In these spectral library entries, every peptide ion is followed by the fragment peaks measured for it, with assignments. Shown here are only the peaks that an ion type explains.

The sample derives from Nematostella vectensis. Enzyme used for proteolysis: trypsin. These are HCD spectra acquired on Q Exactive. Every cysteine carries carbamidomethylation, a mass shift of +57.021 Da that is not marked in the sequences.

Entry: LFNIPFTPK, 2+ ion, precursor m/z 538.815
84.082[6] <K-NH3 immonium>
86.097[100] <L/I immonium>
87.056[5] <N immonium>
120.081[36] <F immonium>
129.103[11] <y(1)-H2O>
130.087[2] <y(1)-NH3>
147.113[4] <y(1)>
199.108[5] <int TP>
200.139[5] <int NI-CO>
228.135[2] <int NI>
233.166[26] <a(2)>
244.166[10] <y(2)>
245.130[3] <int PF>
249.124[3] <int FT>
261.161[10] <b(2)>
262.120[5] <int FN>
327.204[2] <y(3)-H2O>
328.167[2] <int PFT-H2O>
345.213[4] <y(3)>
346.177[8] <int PFT>
375.204[10] <b(3)>
571.326[3] <y(5)-H2O>
589.337[24] <y(5)>
702.423[4] <y(6)>
816.465[12] <y(7)>
963.529[3] <y(8)>
Reliability: 99%

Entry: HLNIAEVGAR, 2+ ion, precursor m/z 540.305
84.045[11] <E-H2O immonium>
86.097[65] <L/I immonium>
102.056[9] <E immonium>
110.072[100] <H immonium>
175.119[9] <y(1)>
223.156[68] <a(2)>
228.135[3] <int LN>
251.151[65] <b(2)>
347.184[14] <b(3)-H2O>
365.191[3] <b(3)>
402.246[7] <y(4)>
450.287[2] <a(4)>
478.275[3] <b(4)>
531.292[7] <y(5)>
602.329[22] <y(6)>
698.389[2] <y(7)-NH3>
715.411[14] <y(7)>
812.429[4] <y(8)-NH3>
829.456[74] <y(8)>
942.540[29] <y(9)>
Reliability: 99%

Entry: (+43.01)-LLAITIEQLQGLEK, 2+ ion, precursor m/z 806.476
129.103[15] <a(1)>
157.098[37] <b(1)>
270.182[100] <b(2)>
341.220[97] <b(3)>
446.261[27] <y(4)>
454.305[11] <b(4)>
537.340[25] <b(5)-H2O>
650.428[10] <b(6)-H2O>
815.469[8] <y(7)>
944.510[30] <y(8)>
1057.588[9] <y(9)>
1158.654[46] <y(10)>
1271.720[16] <y(11)>
Reliability: 90%